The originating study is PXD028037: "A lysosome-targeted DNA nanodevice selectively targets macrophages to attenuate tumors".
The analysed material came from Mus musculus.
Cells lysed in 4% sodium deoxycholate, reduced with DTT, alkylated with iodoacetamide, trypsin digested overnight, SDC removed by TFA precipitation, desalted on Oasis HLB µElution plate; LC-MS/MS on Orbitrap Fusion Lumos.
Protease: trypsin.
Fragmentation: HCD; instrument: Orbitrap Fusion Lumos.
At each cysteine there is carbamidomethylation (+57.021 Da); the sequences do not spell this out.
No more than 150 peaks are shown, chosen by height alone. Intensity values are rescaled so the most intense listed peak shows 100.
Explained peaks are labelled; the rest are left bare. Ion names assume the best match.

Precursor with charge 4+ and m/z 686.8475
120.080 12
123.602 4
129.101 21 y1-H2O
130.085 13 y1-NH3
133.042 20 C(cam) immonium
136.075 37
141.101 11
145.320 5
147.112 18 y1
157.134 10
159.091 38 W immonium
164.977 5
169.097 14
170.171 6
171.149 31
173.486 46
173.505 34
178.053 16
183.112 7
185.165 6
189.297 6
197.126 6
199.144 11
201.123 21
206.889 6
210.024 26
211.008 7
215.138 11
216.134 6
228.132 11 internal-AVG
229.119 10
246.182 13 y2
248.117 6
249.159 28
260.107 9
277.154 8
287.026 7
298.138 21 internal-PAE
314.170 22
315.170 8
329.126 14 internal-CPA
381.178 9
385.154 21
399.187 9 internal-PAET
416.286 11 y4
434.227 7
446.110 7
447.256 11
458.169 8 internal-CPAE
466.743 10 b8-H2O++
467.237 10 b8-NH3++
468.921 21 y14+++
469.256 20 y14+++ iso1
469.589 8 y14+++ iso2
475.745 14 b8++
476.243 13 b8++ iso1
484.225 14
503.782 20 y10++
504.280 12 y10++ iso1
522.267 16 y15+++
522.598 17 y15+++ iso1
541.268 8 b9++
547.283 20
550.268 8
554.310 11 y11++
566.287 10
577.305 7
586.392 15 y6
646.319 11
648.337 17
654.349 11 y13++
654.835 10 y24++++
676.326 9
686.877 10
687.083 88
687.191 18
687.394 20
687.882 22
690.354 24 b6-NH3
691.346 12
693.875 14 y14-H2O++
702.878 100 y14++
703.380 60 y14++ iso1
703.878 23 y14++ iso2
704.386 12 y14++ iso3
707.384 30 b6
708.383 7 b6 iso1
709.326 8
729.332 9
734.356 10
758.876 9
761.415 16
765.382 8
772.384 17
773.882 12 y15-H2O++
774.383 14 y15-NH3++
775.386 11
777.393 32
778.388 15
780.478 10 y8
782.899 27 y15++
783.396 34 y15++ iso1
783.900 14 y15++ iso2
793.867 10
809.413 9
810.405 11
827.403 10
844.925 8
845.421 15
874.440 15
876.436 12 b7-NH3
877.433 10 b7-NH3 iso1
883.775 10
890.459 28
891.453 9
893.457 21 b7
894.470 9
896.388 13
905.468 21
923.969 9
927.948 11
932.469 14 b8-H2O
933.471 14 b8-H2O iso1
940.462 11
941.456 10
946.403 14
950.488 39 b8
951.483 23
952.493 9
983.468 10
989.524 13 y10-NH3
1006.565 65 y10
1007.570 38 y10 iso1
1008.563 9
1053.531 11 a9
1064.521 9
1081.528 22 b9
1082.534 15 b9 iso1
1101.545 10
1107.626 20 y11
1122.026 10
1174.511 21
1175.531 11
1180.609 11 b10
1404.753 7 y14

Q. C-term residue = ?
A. Lysine, written K.

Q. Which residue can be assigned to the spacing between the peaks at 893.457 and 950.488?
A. The distance between the peaks is 57.031, which fits the residue mass of glycine (G), 57.021.

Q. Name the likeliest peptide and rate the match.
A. QLHNTLWGMVCPAETPEGHAVGLVK
Probability: 0.99